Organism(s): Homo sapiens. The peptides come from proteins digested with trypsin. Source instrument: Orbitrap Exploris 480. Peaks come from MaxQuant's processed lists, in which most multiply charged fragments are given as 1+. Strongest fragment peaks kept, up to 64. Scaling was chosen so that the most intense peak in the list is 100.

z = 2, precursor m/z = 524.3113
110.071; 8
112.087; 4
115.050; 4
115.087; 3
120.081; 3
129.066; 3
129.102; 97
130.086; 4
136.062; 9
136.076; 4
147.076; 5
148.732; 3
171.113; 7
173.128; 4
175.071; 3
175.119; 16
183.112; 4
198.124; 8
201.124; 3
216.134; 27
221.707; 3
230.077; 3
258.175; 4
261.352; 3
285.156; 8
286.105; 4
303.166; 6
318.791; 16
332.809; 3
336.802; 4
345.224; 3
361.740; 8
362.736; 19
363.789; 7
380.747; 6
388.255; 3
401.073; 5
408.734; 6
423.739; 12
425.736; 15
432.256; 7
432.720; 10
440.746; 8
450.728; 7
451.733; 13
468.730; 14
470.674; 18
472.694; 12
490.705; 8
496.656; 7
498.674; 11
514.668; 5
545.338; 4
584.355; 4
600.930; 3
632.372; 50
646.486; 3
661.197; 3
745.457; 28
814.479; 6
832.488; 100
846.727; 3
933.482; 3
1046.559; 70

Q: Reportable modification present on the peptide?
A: No.

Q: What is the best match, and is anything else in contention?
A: SKSISISVAR
Conf.: very strong, 99%

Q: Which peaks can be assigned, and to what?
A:
| m/z | ion |
|---|---|
| 175.119 | y1 |
| 345.224 | y3 |
| 432.256 | y4 |
| 545.338 | y5 |
| 632.372 | y6 |
| 745.457 | y7 |
| 832.488 | y8 |
| 216.134 | b2 |
| 303.166 | b3 |
| 814.479 | y8-H2O |
| 198.124 | b2-H2O |
| 285.156 | b3-H2O |
| 112.087 | R-NH3 immonium |